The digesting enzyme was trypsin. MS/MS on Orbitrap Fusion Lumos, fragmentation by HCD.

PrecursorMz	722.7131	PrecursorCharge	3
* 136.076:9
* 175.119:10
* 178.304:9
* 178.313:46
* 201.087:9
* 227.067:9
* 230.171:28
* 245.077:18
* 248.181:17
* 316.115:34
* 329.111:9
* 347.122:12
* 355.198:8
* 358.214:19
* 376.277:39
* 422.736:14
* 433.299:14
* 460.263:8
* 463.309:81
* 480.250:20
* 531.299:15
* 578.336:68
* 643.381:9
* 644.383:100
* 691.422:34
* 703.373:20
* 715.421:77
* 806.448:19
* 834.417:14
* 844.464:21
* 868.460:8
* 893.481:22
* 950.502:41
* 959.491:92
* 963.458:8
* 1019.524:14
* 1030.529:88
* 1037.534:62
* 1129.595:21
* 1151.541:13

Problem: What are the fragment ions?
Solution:
- b4, 644.383
- b7, 959.491
- b8, 1030.529
- y2, 463.309
- b5, 715.421
- y3, 578.336
- y8, 1037.534
- y7, 950.502
- y1, 376.277
- y4, 691.422
- int. AED, 316.115
- intact tag, 230.171
- y6, 893.481
- b6, 844.464
- b9, 1129.595
- y5, 806.448
- int. ED, 245.077
- b3, 531.299
- y8-H2O, 1019.524
- int. SGSD, 347.122
- int. ED-H2O, 227.067
- int. EA, 201.087
- b2, 460.263

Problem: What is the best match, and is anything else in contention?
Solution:
* [+229.1629]-TEALAEDAVSGSDLDSK[+229.1629], very high

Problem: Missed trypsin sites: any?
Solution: No.

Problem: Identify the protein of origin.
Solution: Phosphatidate phosphatase PAH2 (PAH2, Q9FMN2), residues 304 to 320; the same sequence is also encoded elsewhere (other genes: 1).

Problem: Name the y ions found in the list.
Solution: y1, y2, y3, y4, y5, y6, y7 and y8.

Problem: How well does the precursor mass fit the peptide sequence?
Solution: Calculated m/z 722.7108 implies an error of +3.2 ppm.